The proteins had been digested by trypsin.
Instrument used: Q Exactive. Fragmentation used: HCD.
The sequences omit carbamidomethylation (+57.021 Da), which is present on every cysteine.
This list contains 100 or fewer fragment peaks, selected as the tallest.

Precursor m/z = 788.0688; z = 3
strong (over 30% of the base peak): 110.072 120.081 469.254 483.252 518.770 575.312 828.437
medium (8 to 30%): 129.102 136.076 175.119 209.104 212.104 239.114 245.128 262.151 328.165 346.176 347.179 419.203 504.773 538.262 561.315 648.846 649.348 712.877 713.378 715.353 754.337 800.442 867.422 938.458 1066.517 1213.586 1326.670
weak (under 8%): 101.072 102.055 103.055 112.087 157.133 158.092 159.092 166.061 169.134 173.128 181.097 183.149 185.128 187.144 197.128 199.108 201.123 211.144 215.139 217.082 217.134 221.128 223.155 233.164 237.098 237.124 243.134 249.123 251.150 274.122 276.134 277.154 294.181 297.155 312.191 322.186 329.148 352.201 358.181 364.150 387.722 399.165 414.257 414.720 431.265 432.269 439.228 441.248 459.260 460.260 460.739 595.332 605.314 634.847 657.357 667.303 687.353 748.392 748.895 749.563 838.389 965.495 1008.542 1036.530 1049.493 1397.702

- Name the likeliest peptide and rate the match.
  1. FDRPAQIHALFQALSEFESR (firm, 99%)

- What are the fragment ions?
  m/z 101.072: imm(Q)
m/z 102.055: imm(E)
m/z 110.072: imm(H)
m/z 112.087: imm(R-NH3)
m/z 120.081: imm(F)
m/z 157.133: int. AL-CO
m/z 158.092: y1-NH3
m/z 173.128: int. LS-CO
m/z 175.119: y1
m/z 185.128: int. AL
m/z 201.123: int. LS
m/z 209.104: int. HA
m/z 217.082: int. SE
m/z 223.155: int. IH-CO
m/z 245.128: y2-NH3
m/z 251.150: int. IH
m/z 262.151: y2
m/z 276.134: int. FQ
m/z 297.155: int. PAQ
m/z 322.186: int. IHA
m/z 358.181: b6++
m/z 364.150: int. SEF
m/z 414.720: b7++
m/z 419.203: b3
m/z 469.254: int. HALF
m/z 483.252: b8++
m/z 518.770: b9++
m/z 538.262: y4
m/z 575.312: b10++
m/z 648.846: b11++
m/z 649.348: b11++ isotope
m/z 667.303: y5
m/z 687.353: a6
m/z 712.877: b12++
m/z 713.378: b12++ isotope
m/z 715.353: b6
m/z 748.392: b13++
m/z 748.895: b13++ isotope
m/z 754.337: y6
m/z 800.442: a7
m/z 828.437: b7
m/z 867.422: y7
m/z 938.458: y8
m/z 965.495: b8
m/z 1008.542: a9
m/z 1036.530: b9
m/z 1049.493: y9-NH3
m/z 1066.517: y9
m/z 1213.586: y10
m/z 1326.670: y11
m/z 1397.702: y12

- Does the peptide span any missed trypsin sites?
  None were missed.

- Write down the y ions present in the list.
  y1, y2, y4, y5, y6, y7, y8, y9, y10, y11 and y12.

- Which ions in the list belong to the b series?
  b3, b6, b7, b8, b9, b10, b11, b12 and b13.

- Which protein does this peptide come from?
  E1 ubiquitin-activating enzyme (A0A1I8ICF6), residues 440 to 459 (shared; other genes: 7).